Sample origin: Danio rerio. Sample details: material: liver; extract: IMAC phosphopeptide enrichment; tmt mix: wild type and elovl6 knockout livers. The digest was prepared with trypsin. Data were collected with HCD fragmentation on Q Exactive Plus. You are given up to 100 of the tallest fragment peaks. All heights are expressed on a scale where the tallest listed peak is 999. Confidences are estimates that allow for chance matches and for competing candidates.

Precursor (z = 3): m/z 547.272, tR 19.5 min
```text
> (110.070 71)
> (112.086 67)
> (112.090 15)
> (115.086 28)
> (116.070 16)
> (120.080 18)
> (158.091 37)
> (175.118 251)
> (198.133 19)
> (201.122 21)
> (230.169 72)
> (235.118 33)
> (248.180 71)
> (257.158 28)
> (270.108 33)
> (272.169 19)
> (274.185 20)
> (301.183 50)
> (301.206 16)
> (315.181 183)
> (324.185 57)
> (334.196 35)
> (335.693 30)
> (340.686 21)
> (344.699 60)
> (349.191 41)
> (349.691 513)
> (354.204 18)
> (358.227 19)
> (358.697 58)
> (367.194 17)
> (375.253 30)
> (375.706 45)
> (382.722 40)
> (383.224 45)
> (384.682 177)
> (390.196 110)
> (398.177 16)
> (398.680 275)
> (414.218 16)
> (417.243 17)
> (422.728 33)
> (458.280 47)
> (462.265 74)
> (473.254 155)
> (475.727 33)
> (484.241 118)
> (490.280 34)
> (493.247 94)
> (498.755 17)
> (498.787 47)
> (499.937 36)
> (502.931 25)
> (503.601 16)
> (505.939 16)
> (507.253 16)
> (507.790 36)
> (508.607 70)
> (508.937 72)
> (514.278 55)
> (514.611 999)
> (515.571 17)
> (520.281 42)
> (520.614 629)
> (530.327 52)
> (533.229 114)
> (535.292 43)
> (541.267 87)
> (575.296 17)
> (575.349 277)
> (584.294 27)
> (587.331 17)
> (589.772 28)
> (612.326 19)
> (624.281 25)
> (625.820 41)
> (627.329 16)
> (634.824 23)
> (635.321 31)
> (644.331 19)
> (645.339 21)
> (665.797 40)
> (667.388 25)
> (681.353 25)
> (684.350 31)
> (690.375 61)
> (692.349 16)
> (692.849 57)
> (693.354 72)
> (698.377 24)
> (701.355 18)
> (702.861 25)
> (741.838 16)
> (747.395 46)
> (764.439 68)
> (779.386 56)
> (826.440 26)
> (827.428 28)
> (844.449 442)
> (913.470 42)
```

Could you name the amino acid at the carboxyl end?
Arginine, i.e. R.

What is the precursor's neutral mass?
1638.794 Da, the result of (m/z minus 1.00728) times 3.

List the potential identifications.
[TMT6plex]-AGDRS[Phospho]PGDLSTVR, probability 0.99

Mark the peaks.
175.118 y1; 274.185 y2; 462.265 y4; 575.349 y5; 690.375 y6; 747.395 y7; 844.449 y8; 422.728 y8++; 301.206 b1; 358.227 b2; 473.254 b3; 315.181 b4++; 398.680 b5++; 533.229 b8++; 589.772 b9++; 158.091 y1-NH3; 257.158 y2-NH3; 826.440 y8-H2O; 827.428 y8-NH3; 414.218 y8-NH3++; 913.470 y9-H3PO4; 535.292 y10-H3PO4++; 612.326 b4-NH3; 698.377 b5-H3PO4; 349.691 b5-H3PO4++; 484.241 b8-H3PO4++; 584.294 b10-H3PO4++; 624.281 b10-H2O++; 634.824 b11-H3PO4++; 684.350 b12-H3PO4++; 514.611 p-H3PO4+++; 541.267 p-H2O+++; 201.122 internal LS; 270.108 internal PGD; 112.086 R-NH3 immonium; 230.169 tag ion; 635.321 b11-H3PO4++ isotope

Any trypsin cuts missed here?
1, after R4.

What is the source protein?
Pleckstrin homology domain-containing family A member 5 isoform X1 (plekha5, A0A8M2BBV2), residues 496 to 508.

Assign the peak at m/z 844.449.
m/z 844.449 is labelled y8, which refers to the last 8 residues (PGDLSTVR), charge 1+.